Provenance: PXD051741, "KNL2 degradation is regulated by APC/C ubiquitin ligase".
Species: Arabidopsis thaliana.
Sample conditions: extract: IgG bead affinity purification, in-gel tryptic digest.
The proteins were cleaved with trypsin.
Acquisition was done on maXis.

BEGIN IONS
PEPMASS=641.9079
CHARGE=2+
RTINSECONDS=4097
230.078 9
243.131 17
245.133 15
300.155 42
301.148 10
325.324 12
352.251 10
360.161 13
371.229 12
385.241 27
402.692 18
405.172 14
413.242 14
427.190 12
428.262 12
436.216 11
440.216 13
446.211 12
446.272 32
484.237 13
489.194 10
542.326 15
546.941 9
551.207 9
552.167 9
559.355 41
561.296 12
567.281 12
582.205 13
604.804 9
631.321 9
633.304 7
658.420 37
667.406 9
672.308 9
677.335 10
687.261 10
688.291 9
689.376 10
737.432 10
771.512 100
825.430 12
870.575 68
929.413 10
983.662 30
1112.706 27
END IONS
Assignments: 446.272 y4; 559.355 y5; 658.420 y6; 771.512 y7; 870.575 y8; 983.662 y9; 1112.706 y10; 300.155 b3; 413.242 b4; 428.262 y4-H2O; 542.326 y5-NH3; 371.229 VLSA internal
Putative IDs:
1. VAEIVLVLSALR [confident, 99%]
PTMs: none
Share of listed intensity explained: 52%
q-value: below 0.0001
Measured neutral mass: 1281.801 Da
Order not shown by the fragments: V1-A2, S9-R12